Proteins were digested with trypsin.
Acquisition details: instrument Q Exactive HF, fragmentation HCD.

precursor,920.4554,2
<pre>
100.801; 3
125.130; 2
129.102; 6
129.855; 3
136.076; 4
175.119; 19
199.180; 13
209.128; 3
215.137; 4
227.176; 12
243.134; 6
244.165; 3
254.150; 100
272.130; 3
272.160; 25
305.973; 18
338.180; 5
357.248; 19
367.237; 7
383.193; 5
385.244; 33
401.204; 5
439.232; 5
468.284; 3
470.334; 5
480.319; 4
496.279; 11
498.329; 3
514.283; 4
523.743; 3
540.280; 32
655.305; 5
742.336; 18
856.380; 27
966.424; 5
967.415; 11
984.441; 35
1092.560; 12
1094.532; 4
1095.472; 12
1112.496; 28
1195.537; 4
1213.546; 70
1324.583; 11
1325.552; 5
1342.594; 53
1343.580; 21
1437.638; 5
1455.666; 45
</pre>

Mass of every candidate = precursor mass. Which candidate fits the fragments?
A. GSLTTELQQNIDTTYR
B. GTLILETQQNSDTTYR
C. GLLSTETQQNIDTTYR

B, that is, GTLILETQQNSDTTYR.

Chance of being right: 0.99
Assignments: 175.119 [y1]; 338.180 [y2]; 439.232 [y3]; 540.280 [y4]; 655.305 [y5]; 742.336 [y6]; 856.380 [y7]; 984.441 [y8]; 1112.496 [y9]; 1213.546 [y10]; 1342.594 [y11]; 1455.666 [y12]; 272.160 [b3]; 385.244 [b4]; 498.329 [b5]; 966.424 [y8-18]; 967.415 [y8-17]; 1095.472 [y9-17]; 1195.537 [y10-18]; 1324.583 [y11-18]; 1325.552 [y11-17]; 254.150 [b3-18]; 367.237 [b4-18]; 480.319 [b5-18]; 244.165 [a3]; 357.248 [a4]; 470.334 [a5]; 199.180 [int(LI-28)]; 215.137 [int(TL)]; 227.176 [int(LI)]; 243.134 [int(LE)]; 136.076 [imm Y]